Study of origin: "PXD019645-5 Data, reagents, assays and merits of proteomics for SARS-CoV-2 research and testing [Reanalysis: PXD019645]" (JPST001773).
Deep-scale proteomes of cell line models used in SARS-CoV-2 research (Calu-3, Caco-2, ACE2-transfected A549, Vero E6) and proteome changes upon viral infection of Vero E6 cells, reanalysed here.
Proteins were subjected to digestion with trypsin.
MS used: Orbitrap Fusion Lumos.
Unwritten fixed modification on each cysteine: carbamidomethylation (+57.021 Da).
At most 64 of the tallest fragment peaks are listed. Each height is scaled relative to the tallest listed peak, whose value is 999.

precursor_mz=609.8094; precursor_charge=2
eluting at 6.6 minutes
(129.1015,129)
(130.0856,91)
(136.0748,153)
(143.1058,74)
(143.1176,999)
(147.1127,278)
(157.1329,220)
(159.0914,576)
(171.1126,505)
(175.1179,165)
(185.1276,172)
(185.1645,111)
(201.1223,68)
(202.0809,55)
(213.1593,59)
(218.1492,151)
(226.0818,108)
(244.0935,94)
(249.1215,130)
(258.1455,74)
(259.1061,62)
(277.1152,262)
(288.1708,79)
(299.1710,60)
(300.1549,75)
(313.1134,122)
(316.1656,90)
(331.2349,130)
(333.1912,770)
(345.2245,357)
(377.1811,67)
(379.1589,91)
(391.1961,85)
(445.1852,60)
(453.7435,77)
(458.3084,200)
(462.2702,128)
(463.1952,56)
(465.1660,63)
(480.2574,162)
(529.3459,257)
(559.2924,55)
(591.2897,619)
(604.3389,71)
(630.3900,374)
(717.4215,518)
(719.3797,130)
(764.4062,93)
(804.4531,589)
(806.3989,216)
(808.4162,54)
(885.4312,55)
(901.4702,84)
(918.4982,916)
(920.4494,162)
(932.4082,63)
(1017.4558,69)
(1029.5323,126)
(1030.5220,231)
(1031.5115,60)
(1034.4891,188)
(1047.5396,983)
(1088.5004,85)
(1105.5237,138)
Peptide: LANNSDCILAK
P(correct): 99%
Modified residues: only the fixed ones
Calculated monoisotopic mass: 1217.6074 Da
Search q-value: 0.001
Fragment annotation:
y(1)-H2O+: 129.1015
y(1)-NH3+: 130.0856
y(1)+: 147.1127
a(2)+: 157.1329
b(2)+: 185.1276
y(2)-NH3+: 201.1223
y(2)+: 218.1492
b(3)+: 299.1710
y(3)+: 331.2349
y(5)+: 604.3389
y(6)+: 719.3797
y(7)+: 806.3989
y(8)+: 920.4494
y(9)-NH3+: 1017.4558
y(9)+: 1034.4891
y(10)-NH3+: 1088.5004
y(10)+: 1105.5237